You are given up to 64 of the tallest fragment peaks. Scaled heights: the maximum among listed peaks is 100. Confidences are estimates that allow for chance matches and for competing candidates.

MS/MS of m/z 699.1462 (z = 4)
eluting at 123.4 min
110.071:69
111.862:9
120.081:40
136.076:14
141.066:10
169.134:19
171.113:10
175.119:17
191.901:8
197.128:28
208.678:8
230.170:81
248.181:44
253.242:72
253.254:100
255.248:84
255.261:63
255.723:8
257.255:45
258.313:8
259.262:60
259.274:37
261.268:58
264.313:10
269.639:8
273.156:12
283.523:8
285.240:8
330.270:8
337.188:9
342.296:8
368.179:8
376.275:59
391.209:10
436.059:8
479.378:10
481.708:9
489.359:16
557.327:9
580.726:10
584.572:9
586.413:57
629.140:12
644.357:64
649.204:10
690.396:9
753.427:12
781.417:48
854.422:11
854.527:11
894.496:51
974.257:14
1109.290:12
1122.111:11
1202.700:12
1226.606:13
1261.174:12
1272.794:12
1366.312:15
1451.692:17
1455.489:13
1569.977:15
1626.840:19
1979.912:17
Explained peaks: 110.071 (imm(H)); 120.081 (imm(F)); 230.170 (intact tag); 376.275 (y1+); 391.209 (b6++); 489.359 (y2+); 557.327 (b4+); 586.413 (y3+); 644.357 (b5+); 781.417 (b6+); 854.527 (y6-H2O+); 894.496 (b7+)
Interpretation: (tmt)-AANASHIPVASVATGFPTGQTPLK(tmt) - strong, 90%
Modifications: a TMT 6/10/11-plex tag on the N-terminus and a TMT 6/10/11-plex tag on K24
Chemical formula: C120[13C]8H207N31[15N]2O36
Mass error: -1.2 ppm
Matched intensity: 33%
From protein: Deoxyribose-phosphate aldolase (MGAL_10B078302, A0A8B6D0R4)
Protein positions: 125-148
Residues the ladder does not order: A1-A4, P8-T21

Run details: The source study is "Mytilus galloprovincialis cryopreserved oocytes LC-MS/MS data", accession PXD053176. Derived from Mytilus galloprovincialis. The sample: material: oocytes; multiplexed conditions: seawater control, DMSO 1.5 M, ethylene glycol 1.5 M, each cryoprotectant with flash freezing or monitored slow freezing; fraction: 7. enzyme=trypsin. The measurements were made on LTQ Orbitrap Elite.